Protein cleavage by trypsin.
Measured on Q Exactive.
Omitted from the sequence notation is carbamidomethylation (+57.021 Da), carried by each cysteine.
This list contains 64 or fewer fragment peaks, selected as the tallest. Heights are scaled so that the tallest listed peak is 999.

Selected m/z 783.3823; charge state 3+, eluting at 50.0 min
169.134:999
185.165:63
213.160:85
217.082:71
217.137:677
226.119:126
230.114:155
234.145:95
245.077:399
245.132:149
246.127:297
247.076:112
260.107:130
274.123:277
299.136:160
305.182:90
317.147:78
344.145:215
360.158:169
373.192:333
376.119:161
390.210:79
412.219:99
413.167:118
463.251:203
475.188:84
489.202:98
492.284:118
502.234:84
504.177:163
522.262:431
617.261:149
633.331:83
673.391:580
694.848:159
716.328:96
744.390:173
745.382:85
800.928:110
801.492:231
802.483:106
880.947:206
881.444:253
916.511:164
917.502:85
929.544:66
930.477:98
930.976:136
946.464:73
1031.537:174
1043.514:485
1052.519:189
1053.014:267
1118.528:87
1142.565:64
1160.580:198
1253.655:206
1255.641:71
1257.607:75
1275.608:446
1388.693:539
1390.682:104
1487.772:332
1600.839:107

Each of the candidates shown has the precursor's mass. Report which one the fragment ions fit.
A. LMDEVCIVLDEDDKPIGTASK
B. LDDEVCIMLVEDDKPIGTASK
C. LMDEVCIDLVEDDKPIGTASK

Choose A, LMDEVCIVLDEDDKPIGTASK.

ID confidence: 0.99
Ion assignments:
- 234.145: y2 +SK
- 305.182: y3 +A
- 463.251: y5 +GT
- 673.391: y7 +PI
- 801.492: y8 +K
- 916.511: y9 +D
- 1031.537: y10 +D
- 1160.580: y11 +E
- 1275.608: y12 +D
- 1388.693: y13 +L
- 694.848: y13++
- 1487.772: y14 +V
- 744.390: y14++
- 1600.839: y15 +I
- 800.928: y15++
- 880.947: y16++ +C
- 930.477: y17++ +V
- 1052.519: y19++ +DE
- 245.132: b2 +LM
- 360.158: b3 +D
- 489.202: b4 +E
- 1142.565: y11-H2O
- 1257.607: y12-H2O
- 1043.514: y19-H2O++
- 217.137: a2
- 185.165: internal-IV-CO
- 213.160: internal-IV
- 217.082: internal-DE-CO
- 245.077: internal-DE
- 246.127: internal-CI-CO
- 247.076: internal-MD
- 260.107: internal-VC
- 274.123: internal-CI
- 344.145: internal-DEV
- 373.192: internal-VCI
- 376.119: internal-MDE
- 475.188: internal-MDEV
- 502.234: internal-EVCI
- 504.177: internal-DEVC
- 881.444: y16++ M+1
- 930.976: y17++ M+1
- 1053.014: y19++ M+1
Likely co-fragmented peptide: TQSLPPPSLPQLVAEQSTPIPPTDKDSQR (4+), giving b2 230.114, b3 317.147, y3 390.210, y5 633.331, y8 946.464, y11 1253.655